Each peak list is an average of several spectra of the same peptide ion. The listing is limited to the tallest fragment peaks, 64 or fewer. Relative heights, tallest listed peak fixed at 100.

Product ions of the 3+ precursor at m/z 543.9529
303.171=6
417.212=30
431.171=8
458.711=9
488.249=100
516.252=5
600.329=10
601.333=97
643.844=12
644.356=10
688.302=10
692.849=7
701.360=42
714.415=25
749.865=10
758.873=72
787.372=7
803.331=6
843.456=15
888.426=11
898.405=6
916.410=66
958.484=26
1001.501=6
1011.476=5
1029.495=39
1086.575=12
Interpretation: LDDSIKDEIIANQR [0.99]
PTMs: none | Backbone bonds with an ion: 12 of 13 | Residues the ladder does not order: Q13-R14
Peak assignments:
mz,ion
303.171,y2
417.212,y3
431.171,b4
458.711,b8(2+)
488.249,y4
600.329,y10(2+)
601.333,y5
643.844,y11(2+)
644.356,y11(2+) 13C
692.849,y12-NH3(2+)
701.360,y12(2+)
714.415,y6
749.865,y13-H2O(2+)
758.873,y13(2+)
787.372,b7
843.456,y7
888.426,a8
898.405,b8-H2O
916.410,b8
958.484,y8
1001.501,a9
1011.476,b9-H2O
1029.495,b9
1086.575,y9

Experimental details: Organism of origin: Zea mays. The experiment used CID for fragmentation.